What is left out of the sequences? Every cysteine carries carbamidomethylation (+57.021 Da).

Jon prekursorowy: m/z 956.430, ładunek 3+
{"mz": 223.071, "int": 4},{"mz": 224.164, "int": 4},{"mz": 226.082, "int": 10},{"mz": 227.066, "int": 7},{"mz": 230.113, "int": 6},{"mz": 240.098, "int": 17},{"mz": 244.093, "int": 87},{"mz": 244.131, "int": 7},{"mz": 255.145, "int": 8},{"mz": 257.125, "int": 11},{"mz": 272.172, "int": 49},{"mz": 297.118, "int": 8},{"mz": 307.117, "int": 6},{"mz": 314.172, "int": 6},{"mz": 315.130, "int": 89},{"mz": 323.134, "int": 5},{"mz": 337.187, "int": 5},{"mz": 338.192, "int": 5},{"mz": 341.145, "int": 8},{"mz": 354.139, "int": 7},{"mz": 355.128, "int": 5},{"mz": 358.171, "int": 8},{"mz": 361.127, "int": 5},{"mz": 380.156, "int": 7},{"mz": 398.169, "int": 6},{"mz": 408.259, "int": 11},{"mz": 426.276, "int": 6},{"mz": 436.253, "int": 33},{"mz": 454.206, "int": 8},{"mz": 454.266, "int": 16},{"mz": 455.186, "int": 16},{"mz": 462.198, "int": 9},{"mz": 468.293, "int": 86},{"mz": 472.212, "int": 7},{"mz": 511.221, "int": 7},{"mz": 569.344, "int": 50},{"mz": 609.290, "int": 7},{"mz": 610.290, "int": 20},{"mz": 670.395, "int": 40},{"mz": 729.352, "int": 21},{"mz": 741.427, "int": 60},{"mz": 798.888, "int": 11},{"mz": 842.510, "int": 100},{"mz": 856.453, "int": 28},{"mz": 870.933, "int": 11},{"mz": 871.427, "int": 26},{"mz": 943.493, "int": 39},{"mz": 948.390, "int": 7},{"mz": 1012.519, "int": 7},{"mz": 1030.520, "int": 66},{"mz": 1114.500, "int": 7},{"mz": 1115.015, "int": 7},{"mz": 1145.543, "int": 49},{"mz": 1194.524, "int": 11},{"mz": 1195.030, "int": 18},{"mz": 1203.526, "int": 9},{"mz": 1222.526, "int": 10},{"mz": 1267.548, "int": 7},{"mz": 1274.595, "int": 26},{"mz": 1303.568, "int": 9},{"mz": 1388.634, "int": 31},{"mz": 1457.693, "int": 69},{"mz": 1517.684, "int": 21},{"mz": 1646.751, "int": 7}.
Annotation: 244.093 (DQ internal), 244.131 (KD internal), 255.145 (y2-NH3), 272.172 (y2), 315.130 (DQA internal), 454.266 (b4-H2O), 462.198 (DQAF internal), 468.293 (y4), 569.344 (y5), 670.395 (y6), 741.427 (y7), 856.453 (y8), 943.493 (y9), 1012.519 (y10-H2O), 1030.520 (y10), 1145.543 (y11), 1274.595 (y12), 1388.634 (y13), 1517.684 (y14)
Top candidate: LETKDQAFCKQENEDSSDATTPVPR via the M+1 peak (confidence 0.40); or LETKDQ(deam)AFCKQENEDSSDATTPVPR (confidence 0.25); or LETKDQAFCKQ(deam)ENEDSSDATTPVPR (confidence 0.25)
Source protein: Nuclear factor related to kappa-B-binding protein (NFRKB, Q6P4R8)
Protein's organism: Homo sapiens
Measured neutral mass: 2866.268 Da (M+1 peak)

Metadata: The sample originates from Homo sapiens. The peptide ions were fragmented by HCD.